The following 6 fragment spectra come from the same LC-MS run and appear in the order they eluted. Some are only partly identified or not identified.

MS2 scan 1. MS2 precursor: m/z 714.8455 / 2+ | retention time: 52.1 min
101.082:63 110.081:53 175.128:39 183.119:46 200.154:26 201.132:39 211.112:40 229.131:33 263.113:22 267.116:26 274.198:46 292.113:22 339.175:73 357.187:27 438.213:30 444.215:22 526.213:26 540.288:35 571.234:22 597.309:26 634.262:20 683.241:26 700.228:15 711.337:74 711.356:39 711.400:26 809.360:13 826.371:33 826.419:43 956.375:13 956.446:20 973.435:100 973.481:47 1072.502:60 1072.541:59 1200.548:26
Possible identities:
#1 EVQVFDNGHEVR (very strong, 99%)
Neutral mass: 1427.676 Da
Interpreted peaks:
  540.288 y4
  597.309 y5
  711.356 y6
  826.371 y7
  973.435 y8
  1072.502 y9
  1200.548 y10
  809.360 y7-NH3
  211.112 b2-H2O

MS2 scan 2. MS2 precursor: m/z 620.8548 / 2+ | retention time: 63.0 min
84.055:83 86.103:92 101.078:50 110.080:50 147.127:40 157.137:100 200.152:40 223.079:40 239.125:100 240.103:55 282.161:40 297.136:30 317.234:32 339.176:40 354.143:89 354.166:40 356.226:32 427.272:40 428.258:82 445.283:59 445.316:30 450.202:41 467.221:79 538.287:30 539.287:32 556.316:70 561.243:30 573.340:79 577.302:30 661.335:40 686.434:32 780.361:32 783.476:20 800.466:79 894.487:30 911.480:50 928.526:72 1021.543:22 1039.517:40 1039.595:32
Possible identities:
#1 AIQQNLQQGLK (strong, 90%)
Neutral mass: 1239.695 Da
Interpreted peaks:
  445.283 y4
  573.340 y5
  800.466 y7
  928.526 y8
  428.258 y4-NH3
  556.316 y5-NH3
  911.480 y8-NH3

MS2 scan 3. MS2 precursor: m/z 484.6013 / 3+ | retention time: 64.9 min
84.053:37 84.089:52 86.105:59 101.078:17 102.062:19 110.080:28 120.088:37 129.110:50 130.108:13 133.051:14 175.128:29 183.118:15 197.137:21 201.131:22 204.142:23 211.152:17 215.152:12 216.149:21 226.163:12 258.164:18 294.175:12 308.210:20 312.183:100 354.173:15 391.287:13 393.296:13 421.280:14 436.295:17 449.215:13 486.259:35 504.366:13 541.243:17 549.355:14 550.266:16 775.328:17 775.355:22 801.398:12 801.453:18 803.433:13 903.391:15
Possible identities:
#1 KPPLIQSFNDHR (strong, 90%)
Neutral mass: 1450.782 Da
Interpreted peaks:
  312.183 y2
  541.243 y4
  775.355 y6
  903.391 y7
  436.295 b4

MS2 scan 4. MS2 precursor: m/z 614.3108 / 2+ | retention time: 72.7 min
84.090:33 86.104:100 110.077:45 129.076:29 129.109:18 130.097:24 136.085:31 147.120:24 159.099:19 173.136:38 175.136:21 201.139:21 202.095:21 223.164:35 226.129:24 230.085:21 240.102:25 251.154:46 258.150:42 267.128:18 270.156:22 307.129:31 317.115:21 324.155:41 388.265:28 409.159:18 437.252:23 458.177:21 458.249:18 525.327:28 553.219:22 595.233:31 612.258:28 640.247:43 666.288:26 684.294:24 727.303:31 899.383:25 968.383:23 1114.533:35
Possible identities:
#1 LSSNDWHIQK (weak, 60%)
#2 anything else (weak, 40%)
Neutral mass: 1226.607 Da
Interpreted peaks:
  1114.533 y9
  258.150 y2-NH3

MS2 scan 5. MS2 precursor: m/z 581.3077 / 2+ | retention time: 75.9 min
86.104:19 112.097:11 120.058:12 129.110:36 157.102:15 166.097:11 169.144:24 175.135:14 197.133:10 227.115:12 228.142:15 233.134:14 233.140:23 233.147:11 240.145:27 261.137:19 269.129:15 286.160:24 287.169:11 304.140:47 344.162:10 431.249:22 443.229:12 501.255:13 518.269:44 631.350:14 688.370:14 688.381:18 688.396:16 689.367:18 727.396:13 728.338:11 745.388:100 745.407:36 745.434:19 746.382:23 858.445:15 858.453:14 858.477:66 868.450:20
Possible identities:
#1 GVM[+15.9949]LGGLSGAQR (strong, 90%)
Neutral mass: 1160.601 Da
Interpreted peaks:
  518.269 y5
  631.350 y6
  688.370 y7
  745.388 y8
  858.477 y9

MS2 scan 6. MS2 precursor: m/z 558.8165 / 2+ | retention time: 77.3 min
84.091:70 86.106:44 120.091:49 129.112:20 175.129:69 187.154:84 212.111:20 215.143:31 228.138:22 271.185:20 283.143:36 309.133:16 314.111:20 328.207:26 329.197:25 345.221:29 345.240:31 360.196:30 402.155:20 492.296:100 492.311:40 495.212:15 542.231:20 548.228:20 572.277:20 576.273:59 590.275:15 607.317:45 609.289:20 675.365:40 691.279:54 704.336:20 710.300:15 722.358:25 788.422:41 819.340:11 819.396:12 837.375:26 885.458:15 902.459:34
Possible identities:
#1 TLNLVTDANR (strong, 90%)
Neutral mass: 1115.618 Da
Interpreted peaks:
  360.196 y3
  576.273 y5
  788.422 y7
  902.459 y8
  215.143 b2
  885.458 y8-NH3
  129.112 imm. R

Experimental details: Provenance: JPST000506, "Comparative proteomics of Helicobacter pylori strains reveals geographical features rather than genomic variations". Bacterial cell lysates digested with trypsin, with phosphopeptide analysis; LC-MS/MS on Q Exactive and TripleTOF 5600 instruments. The proteins underwent trypsin digestion.